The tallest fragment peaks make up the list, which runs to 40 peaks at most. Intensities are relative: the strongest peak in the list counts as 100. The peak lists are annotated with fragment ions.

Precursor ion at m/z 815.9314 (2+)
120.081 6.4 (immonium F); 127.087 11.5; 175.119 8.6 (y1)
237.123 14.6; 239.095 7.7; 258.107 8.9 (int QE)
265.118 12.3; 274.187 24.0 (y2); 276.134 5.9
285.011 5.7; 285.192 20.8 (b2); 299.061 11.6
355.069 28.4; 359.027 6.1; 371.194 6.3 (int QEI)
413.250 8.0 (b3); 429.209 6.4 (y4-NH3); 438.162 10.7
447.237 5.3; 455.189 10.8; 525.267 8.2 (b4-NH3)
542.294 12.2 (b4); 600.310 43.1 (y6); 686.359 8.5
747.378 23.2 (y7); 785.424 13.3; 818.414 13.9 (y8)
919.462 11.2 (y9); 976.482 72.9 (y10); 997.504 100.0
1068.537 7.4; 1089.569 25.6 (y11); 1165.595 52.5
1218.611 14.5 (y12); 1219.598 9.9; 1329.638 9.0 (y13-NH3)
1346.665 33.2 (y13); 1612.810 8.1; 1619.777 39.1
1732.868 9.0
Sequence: IK[+43.0058]QEIGTAFPGGDVR - 90%
Molecular formula: C71H115N21O23
Precursor error: +0.5 ppm
Bonds covered: 10 of 14
Protein's organism: Pseudomonas aeruginosa
Observed mass: 1629.848 Da

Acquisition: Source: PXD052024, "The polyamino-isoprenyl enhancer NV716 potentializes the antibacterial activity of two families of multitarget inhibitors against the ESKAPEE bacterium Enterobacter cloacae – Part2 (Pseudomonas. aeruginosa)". Sample species: Pseudomonas aeruginosa BWHPSA046. The sample: strain: PAO1; material: total cell lysate; extract: streptavidin enrichment of desthiobiotin-clicked proteins. Protein cleavage by trypsin. Note that the instrument was Q Exactive Plus. Fragment m/z values are singly charged equivalents where a charge could be assigned, and as recorded otherwise.